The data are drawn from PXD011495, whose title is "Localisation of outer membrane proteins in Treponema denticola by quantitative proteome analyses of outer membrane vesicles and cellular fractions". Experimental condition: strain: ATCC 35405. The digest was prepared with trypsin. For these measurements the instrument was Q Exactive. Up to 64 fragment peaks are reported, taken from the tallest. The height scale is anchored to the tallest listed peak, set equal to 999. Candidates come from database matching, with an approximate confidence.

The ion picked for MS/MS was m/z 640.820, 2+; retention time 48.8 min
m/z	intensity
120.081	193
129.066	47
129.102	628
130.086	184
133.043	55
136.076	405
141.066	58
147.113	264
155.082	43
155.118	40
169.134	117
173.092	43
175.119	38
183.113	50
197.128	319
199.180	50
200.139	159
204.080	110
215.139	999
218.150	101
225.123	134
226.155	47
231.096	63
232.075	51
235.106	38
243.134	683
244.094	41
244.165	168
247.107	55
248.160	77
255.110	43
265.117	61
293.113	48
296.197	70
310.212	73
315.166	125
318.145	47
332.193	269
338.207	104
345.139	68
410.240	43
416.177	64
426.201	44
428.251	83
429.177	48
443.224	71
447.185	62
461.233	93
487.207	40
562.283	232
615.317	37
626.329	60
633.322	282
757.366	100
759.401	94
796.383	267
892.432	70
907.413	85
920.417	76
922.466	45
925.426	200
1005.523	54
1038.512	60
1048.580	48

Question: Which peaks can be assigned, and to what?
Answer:
147.113  y1+ +K
218.150  y2+ +A
332.193  y3+ +N
461.233  y4+ +E
562.283  y5+ +T
633.322  y6+ +A
796.383  y7+ +Y
925.426  y8+ +E
1038.512  y9+ +I
243.134  b2+ +EL
129.102  y1-H2O+
130.086  y1-NH3+
200.139  y2-H2O+
315.166  y3-NH3+
443.224  y4-H2O+
907.413  y8-H2O+
225.123  b2-H2O+
338.207  b3-H2O+
215.139  a2+
155.082  int. AT-H2O
173.092  int. AT
231.096  int. TE
235.106  int. YA
244.094  int. EN
265.117  int. EY-CO
293.113  int. EY
345.139  int. TEN
416.177  int. ATEN
136.076  imm. Y

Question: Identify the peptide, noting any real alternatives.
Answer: ELIEYATENAK
Confidence: 0.99
Other possibilities: n/a